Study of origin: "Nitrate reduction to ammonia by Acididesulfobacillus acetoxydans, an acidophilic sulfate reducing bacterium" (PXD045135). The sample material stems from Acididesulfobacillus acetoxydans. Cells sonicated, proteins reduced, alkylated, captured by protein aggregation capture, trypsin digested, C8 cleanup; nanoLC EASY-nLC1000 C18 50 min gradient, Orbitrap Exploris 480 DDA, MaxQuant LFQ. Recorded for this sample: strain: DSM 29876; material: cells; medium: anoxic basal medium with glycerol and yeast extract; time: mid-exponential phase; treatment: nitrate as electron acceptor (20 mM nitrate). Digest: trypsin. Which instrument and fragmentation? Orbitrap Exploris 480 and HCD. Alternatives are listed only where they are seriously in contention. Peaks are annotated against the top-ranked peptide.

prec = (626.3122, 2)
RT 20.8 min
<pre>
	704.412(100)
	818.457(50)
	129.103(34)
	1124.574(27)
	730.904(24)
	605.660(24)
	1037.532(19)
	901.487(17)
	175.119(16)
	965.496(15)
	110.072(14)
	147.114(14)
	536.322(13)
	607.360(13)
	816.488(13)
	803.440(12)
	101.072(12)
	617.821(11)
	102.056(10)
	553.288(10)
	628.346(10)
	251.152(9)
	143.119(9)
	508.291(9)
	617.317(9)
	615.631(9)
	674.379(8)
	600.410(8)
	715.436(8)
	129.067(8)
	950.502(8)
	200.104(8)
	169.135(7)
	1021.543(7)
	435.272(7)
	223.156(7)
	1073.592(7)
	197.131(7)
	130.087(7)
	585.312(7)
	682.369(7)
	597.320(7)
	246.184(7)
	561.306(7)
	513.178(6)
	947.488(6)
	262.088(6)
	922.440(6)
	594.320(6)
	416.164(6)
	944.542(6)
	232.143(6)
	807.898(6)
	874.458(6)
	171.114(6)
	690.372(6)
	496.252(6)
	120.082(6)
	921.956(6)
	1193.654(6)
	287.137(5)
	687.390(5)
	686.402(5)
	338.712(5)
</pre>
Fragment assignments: y1 175.12, y3 435.27, y4 536.32, y5 607.36, y6 704.41, y7 818.46, y8 965.50, b2 129.07, b4 287.14, y6-H2O 686.40, y6-NH3 687.39, y8-H2O 947.49, b5-H2O 416.16, a2 101.07, p-CH4SO^2+ 594.32, Imm-F 120.08
Sequence: GAGTM(ox)NPATFLR - high, 99%
Modifications: oxidation on M5; Chemical formula: C53H86N16O17S; Calculated monoisotopic mass: 1250.6078 Da; Intensity explained: 37%; Cleavages seen: 8 of 11; Protein: Glycine--tRNA ligase alpha subunit (glyQ, A0A8S0WRR2); Residues: 75-86; Organism: Acididesulfobacillus acetoxydans; Precursor neutral mass: 1250.610 Da
Further peaks fit a co-eluting peptide: EKHIPVVEQTDAGLLVK [z=3] - y1 147.11, y2 246.18, b4 508.29, y6 600.41, y7 715.44, y8 816.49, y9 944.54, y10 1073.59